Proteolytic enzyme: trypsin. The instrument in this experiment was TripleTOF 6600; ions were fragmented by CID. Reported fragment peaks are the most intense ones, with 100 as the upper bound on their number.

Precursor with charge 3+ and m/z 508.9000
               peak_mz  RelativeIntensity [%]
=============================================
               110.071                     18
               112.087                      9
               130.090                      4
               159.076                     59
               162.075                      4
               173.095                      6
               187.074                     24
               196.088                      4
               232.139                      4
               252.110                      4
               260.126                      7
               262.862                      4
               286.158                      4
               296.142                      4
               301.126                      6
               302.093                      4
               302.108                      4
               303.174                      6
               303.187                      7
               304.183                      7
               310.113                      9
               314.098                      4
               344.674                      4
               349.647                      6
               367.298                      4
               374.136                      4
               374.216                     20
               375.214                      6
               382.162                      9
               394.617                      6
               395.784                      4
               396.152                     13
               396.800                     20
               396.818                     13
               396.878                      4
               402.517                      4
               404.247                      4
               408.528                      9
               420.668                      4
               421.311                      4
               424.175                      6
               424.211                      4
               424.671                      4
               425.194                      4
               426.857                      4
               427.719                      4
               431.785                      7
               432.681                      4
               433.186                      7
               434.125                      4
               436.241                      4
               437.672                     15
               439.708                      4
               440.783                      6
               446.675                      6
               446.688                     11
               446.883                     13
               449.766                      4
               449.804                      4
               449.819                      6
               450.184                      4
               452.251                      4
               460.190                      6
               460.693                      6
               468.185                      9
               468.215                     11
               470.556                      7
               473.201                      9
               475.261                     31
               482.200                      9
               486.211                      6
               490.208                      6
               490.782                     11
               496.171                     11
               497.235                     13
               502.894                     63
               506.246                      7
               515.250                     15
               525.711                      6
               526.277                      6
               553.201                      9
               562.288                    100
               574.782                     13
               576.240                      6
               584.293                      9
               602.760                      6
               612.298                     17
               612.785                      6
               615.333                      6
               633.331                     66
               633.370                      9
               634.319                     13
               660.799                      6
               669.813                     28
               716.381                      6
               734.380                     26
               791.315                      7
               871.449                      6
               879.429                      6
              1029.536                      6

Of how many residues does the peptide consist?
Residue count: 16.

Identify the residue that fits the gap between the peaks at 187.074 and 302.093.
The spacing of 115.019 matches aspartate (D), whose residue mass is 115.027.

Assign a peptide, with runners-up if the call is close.
DADGHGTHTASTAAGR (0.99)

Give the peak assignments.
y6 562.29; y7 633.33; prec-H2O^3 502.89; a2 159.08; y5 475.26; y14^2 669.81; y8 734.38; b2 187.07; y4 374.22; imm H 110.07; y13^2 612.30; b9-H2O^2 437.67; y11^2 515.25; b8^2 396.15; y12-H2O^2 574.78; b5 496.17; imm R-NH3 112.09; internal-DGH 310.11; a5 468.19; b10-H2O^2 473.20; b10^2 482.20; b6 553.20; internal-TAS 260.13; y15^3 470.56; y11-H2O^2 506.25; b8 791.32; y3 303.17; b9^2 446.68; b11^2 525.71; b12^2 576.24; b13-H2O^2 602.76; y14-H2O^2 660.80; y8-H2O 716.38; y9 871.45; y2 232.14; internal-GHG 252.11; b3 302.09